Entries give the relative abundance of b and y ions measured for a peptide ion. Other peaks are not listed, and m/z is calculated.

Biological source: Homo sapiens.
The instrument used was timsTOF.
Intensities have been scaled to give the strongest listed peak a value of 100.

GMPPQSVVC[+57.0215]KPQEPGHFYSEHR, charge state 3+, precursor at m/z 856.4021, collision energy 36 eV
312.18, 100 <y_2>
528.25, 47 <y_4>
565.26, 90 <y_9^2>
598.27, 52 <b_6>
691.32, 42 <y_5>
935.94, 81 <y_15^2>
985.47, 36 <y_16^2>
1129.52, 23 <y_9>
1141.54, 36 <y_19^2>
1190.07, 63 <y_20^2>

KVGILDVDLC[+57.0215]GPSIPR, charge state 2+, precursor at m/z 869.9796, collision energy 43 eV
398.28, 74 <b_4>
626.36, 68 <y_6>
626.39, 73 <b_6>
725.46, 74 <b_7>
786.39, 71 <y_7>
840.48, 100 <b_8>
899.48, 54 <y_8>
953.57, 55 <b_9>
1014.50, 54 <y_9>
1113.57, 34 <y_10>
1228.60, 26 <y_11>
1341.68, 32 <y_12>
1467.79, 49 <b_14>

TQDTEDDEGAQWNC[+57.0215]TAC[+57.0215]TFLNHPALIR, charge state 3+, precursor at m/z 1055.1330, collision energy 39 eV
401.29, 32 <y_3>
446.19, 12 <b_4>
540.82, 100 <y_9^2>
569.38, 27 <y_5>
575.23, 39 <b_5>
671.36, 38 <y_11^2>
690.26, 57 <b_6>
706.44, 33 <y_6>
820.48, 43 <y_7>
894.44, 46 <y_15^2>
934.33, 53 <b_8>
987.48, 45 <y_16^2>
1051.51, 77 <y_17^2>
1062.39, 34 <b_10>
1115.54, 48 <y_19^2>
1180.06, 43 <y_20^2>
1467.64, 23 <y_25^2>

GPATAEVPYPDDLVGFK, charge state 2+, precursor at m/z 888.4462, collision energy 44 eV
351.20, 77 <y_3>
398.20, 89 <b_5>
527.25, 62 <b_6>
563.36, 33 <y_5>
626.31, 97 <b_7>
678.38, 50 <y_6>
723.37, 40 <b_8>
793.41, 61 <y_7>
886.43, 25 <b_9>
890.46, 20 <y_8>
1053.53, 13 <y_9>
1150.58, 62 <y_10>
1249.65, 12 <y_11>
1378.69, 100 <y_12>
1449.73, 73 <y_13>

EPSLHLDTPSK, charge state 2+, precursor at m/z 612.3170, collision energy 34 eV
234.14, 66 <y_2>
427.22, 83 <b_4>
432.25, 78 <y_4>
547.27, 100 <y_5>
564.28, 59 <b_5>
660.36, 56 <y_6>
677.36, 85 <b_6>
792.39, 60 <b_7>
797.42, 10 <y_7>
910.50, 22 <y_8>
997.53, 93 <y_9>
1077.52, 87 <b_10>

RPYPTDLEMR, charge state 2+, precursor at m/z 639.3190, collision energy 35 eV
306.16, 100 <y_2>
417.22, 28 <b_3>
548.29, 60 <y_4>
663.31, 18 <y_5>
730.35, 77 <b_6>
843.44, 29 <b_7>
861.41, 34 <y_7>
972.48, 30 <b_8>
1103.52, 46 <b_9>
1121.53, 29 <y_9>

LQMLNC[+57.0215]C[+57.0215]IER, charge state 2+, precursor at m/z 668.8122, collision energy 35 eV
242.15, 57 <b_2>
304.16, 51 <y_2>
373.19, 24 <b_3>
577.28, 27 <y_4>
600.32, 49 <b_5>
737.31, 40 <y_5>
760.35, 13 <b_6>
851.35, 100 <y_6>
964.43, 35 <y_7>
1095.47, 42 <y_8>
1162.51, 9 <b_9>
1223.53, 19 <y_9>

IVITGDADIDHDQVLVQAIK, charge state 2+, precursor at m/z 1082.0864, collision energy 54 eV
427.29, 85 <b_4>
459.29, 100 <y_4>
558.36, 82 <y_5>
599.34, 64 <b_6>
671.45, 69 <y_6>
785.40, 12 <b_8>
898.49, 51 <b_9>
898.57, 90 <y_8>
1013.60, 68 <y_9>
1150.66, 46 <y_10>

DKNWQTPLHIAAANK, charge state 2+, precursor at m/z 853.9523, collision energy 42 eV
261.16, 64 <y_2>
403.23, 65 <y_4>
474.27, 49 <y_5>
544.25, 38 <b_4>
587.35, 51 <y_6>
724.41, 42 <y_7>
773.36, 57 <b_6>
837.49, 42 <y_8>
934.55, 100 <y_9>
1035.59, 43 <y_10>
1120.55, 47 <b_9>

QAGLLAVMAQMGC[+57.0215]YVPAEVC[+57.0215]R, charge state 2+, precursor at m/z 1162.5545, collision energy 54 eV
257.12, 64 <b_3>
335.15, 9 <y_2>
370.21, 24 <b_4>
434.22, 25 <y_3>
483.29, 44 <b_5>
554.33, 42 <b_6>
634.30, 14 <y_5>
653.40, 45 <b_7>
731.35, 100 <y_6>
784.44, 17 <b_8>
830.42, 29 <y_7>
855.48, 21 <b_9>
983.53, 37 <b_10>
993.48, 19 <y_8>
1114.57, 27 <b_11>
1153.51, 24 <y_9>
1171.60, 4 <b_12>
1210.53, 15 <y_10>
1341.57, 27 <y_11>
1469.63, 11 <y_12>
1540.67, 12 <y_13>